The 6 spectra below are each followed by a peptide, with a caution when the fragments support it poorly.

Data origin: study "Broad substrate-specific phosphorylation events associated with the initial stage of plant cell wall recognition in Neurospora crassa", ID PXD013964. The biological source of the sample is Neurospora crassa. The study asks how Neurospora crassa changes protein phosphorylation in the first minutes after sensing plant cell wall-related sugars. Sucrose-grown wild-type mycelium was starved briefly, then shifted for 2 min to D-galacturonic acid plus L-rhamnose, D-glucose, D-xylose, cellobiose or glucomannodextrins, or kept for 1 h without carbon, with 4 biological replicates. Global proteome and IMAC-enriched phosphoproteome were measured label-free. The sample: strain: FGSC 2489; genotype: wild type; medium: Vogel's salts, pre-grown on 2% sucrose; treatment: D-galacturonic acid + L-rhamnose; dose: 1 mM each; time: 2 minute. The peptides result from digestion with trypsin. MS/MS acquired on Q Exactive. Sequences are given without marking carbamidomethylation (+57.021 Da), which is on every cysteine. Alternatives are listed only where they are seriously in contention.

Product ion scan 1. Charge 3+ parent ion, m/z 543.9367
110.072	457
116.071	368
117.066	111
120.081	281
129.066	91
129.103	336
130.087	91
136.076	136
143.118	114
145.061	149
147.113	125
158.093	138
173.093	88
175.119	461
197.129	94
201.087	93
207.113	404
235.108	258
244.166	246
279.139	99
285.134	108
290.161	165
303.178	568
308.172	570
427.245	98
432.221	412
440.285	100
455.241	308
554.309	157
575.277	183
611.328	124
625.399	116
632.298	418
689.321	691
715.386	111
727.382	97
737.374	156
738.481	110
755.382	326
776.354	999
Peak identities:
175.119 y_1 +R
303.178 y_3 +GA
432.221 y_4 +E
575.277 y_5 +E(me)
632.298 y_6 +G
689.321 y_7 +G
776.354 y_8 +S
308.172 b_3 +GLH
455.241 b_4 +F
554.309 b_5 +V
611.328 b_6 +G
755.382 b_8 +SG
158.093 y_1-NH3
279.139 y_5-H2O++
290.161 b_3-H2O
737.374 b_8-H2O
143.118 a_2
427.245 a_4
117.066 int(GS-CO)
129.066 int(GA)
145.061 int(GS)
173.093 int(GE(me)-CO)
201.087 int(GE(me))
285.134 int(HF)
110.072 H immonium
120.081 F immonium
Leading candidate: GLHFVGSGVSGGE(me)EGAR
Certainty: 0.85
Error: -1.5 ppm | Protein's organism: Neurospora crassa

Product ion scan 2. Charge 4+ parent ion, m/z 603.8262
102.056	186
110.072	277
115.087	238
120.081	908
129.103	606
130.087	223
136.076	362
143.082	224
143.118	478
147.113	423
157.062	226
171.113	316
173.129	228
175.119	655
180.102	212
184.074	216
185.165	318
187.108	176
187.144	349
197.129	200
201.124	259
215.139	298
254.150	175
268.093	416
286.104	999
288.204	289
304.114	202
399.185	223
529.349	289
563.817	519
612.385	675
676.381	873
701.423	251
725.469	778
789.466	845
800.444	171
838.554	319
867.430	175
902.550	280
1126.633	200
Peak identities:
147.113 y_1 +K
1126.633 y_10
563.817 y_10++
143.082 b_2 +AA
129.103 y_1-H2O
130.087 y_1-NH3
115.087 a_2
102.056 E immonium
110.072 H immonium
136.076 Y immonium
Leading candidate: AAGITVMNEIGLDPGIDHLYAIK as its M+1 isotope
Certainty: 0.55

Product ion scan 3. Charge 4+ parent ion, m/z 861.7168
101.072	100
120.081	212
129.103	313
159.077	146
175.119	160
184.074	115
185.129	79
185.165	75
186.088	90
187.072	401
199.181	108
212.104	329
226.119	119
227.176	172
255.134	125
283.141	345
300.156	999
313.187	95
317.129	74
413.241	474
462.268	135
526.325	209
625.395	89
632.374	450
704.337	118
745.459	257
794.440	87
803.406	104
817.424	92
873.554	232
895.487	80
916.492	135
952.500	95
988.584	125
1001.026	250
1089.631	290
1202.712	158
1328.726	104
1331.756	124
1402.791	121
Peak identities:
175.119 y_1 +R
462.268 y_4 +SSL
632.374 y_6 +GL
745.459 y_7 +L
873.554 y_8 +K
988.584 y_9 +D
1089.631 y_10 +T
1202.712 y_11 +I
1331.756 y_12 +E
1402.791 y_13 +A
794.440 y_15++ +NA
895.487 y_17++ +AM
952.500 y_18++ +N
1001.026 y_19++ +P
187.072 b_2 +DA
300.156 b_3 +L
413.241 b_4 +L
526.325 b_5 +L
625.395 b_6 +V
1328.726 b_12
159.077 a_2
185.129 int(AL)
186.088 int(AN)
199.181 int(LL-CO)
212.104 int(PN)
227.176 int(LL)
283.141 int(PNA)
317.129 int(NAM)
101.072 Q immonium
120.081 F immonium
Leading candidate: DALLLVFANKQDLPNAMNAAEITDKLGLSSLR as its M+2 isotope
Certainty: 0.98
Protein's organism: Neurospora crassa

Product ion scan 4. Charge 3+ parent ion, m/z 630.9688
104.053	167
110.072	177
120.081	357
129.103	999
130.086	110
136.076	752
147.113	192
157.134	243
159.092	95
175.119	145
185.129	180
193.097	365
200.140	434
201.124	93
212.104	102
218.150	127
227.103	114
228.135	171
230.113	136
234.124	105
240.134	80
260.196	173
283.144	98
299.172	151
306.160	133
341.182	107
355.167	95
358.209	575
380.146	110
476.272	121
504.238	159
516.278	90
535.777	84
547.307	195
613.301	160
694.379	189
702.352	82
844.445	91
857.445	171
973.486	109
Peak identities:
147.113 y_1 +K
260.196 y_2 +L
476.272 y_4 +SE
547.307 y_5 +A
694.379 y_6 +F
857.445 y_7 +Y
129.103 y_1-H2O
130.086 y_1-NH3
193.097 a_2
120.081 F immonium
136.076 Y immonium
Leading candidate: GYNSQEPGTVYFASELK as its M+1 isotope
Certainty: 0.85
Protein's organism: Neurospora crassa

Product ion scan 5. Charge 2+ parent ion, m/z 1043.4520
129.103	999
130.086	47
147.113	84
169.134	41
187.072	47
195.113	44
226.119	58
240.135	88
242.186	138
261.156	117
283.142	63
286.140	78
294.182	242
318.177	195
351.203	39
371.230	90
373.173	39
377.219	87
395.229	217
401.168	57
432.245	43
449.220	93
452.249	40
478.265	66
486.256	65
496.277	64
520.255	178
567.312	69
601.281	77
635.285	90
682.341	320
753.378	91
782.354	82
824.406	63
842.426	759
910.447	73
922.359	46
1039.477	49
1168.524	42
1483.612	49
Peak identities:
147.113 y_1 +K
261.156 y_2 +N
318.177 y_3 +G
449.220 y_4 +M
520.255 y_5 +A
635.285 y_6 +D
782.354 y_7 +F
910.447 y_8 +K
1039.477 y_9 +E
1168.524 y_10 +E
242.186 b_2 +LK
371.230 b_3 +E
486.256 b_4 +D
601.281 b_5 +D
129.103 y_1-H2O
130.086 y_1-NH3
373.173 int(KED)
Leading candidate: LKEDDGEEEEKFDAMGNK as its M+2 isotope
Certainty: 0.90
Protein's organism: Neurospora crassa

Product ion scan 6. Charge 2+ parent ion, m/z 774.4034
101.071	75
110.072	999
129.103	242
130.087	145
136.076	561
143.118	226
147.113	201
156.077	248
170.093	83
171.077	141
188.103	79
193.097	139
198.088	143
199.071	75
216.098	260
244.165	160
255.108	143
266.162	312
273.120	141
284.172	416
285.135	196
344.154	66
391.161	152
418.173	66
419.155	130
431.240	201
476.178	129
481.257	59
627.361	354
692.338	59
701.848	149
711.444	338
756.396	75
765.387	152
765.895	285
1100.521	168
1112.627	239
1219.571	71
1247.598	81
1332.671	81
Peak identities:
147.113 y_1 +K
284.172 y_2 +H
431.240 y_3 +F
627.361 y_5 +PV
1112.627 y_10
216.098 b_2 +QS
273.120 b_3 +G
129.103 y_1-H2O
130.087 y_1-NH3
266.162 y_2-H2O
198.088 b_2-H2O
199.071 b_2-NH3
255.108 b_3-H2O
418.173 b_4-H2O
419.155 b_4-NH3
476.178 b_5-NH3
1247.598 b_12-NH3
692.338 b_13-H2O++
101.071 a_1
188.103 a_2
765.895 p-NH3++
244.165 int(TK(me))
285.135 int(FH)
344.154 int(GGQT)
481.257 int(PVFH)
110.072 H immonium
136.076 Y immonium
Leading candidate: QSGYGGQTK(me)PVFHK
Certainty: 0.85
Error: +2.0 ppm | Protein's organism: Neurospora crassa